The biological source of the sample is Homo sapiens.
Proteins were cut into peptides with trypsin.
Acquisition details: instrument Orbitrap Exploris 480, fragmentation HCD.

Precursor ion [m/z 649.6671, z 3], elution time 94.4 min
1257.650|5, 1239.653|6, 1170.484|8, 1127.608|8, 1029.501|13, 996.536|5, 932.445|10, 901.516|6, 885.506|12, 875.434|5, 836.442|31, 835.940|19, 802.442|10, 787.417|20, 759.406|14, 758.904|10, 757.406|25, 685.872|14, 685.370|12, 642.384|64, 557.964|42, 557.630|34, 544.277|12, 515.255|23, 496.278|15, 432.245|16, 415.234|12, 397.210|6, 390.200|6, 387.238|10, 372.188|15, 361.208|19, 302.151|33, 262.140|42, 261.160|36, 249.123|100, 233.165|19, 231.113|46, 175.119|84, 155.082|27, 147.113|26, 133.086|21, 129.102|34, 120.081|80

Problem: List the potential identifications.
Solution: EFPGFLENQKDPLAVDK (secure)

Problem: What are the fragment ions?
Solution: 120.08 is imm. F, 129.10 is y1-H2O, 147.11 is y1, 155.08 is int(PG), 233.17 is int(FL-CO), 249.12 is a2, 261.16 is int(FL), 262.14 is y2, 302.15 is int(FPG), 361.21 is y3, 372.19 is int(QKD), 390.20 is int(FLE), 397.21 is int(DPLA), 415.23 is int(PGFL), 432.25 is y4, 496.28 is int(PLAVD), 544.28 is int(PGFLE), 557.63 is y15+++, 557.96 is y15+++ isotope, 642.38 is y6, 685.37 is y12++, 685.87 is y12++ isotope, 757.41 is y7, 758.90 is y13++, 759.41 is y13++ isotope, 787.42 is y14++, 835.94 is y15++, 836.44 is y15++ isotope, 885.51 is y8, 996.54 is y9-NH3, 1127.61 is y10